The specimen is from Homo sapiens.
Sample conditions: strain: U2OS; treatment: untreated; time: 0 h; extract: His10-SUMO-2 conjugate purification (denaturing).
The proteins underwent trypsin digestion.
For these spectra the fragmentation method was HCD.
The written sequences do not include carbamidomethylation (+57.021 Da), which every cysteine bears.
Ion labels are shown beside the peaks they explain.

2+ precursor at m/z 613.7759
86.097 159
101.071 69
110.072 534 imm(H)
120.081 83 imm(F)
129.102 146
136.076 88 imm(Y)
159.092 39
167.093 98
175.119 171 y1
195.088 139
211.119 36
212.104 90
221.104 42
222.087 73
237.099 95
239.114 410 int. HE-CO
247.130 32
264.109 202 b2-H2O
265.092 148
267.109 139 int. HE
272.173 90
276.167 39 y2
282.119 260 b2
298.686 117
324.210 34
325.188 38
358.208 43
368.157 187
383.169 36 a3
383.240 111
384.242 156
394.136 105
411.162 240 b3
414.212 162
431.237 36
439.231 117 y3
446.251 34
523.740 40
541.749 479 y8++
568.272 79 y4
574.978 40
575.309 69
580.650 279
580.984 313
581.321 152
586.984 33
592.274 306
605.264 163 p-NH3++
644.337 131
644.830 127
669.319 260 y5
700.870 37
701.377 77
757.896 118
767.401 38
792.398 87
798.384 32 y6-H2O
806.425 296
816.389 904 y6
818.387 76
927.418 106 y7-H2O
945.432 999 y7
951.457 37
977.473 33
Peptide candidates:
1. (carb)-THEFTEYTR	0.99
PTMs: carbamylation on the N-terminus | Formula: C53H75N15O19 | Calculated monoisotopic mass: 1225.5364 Da | Error: +0.7 ppm | From protein: Zinc finger protein 711 (ZNF711, Q9Y462) | Neutral mass: 1225.537 Da | Order not shown by the fragments: none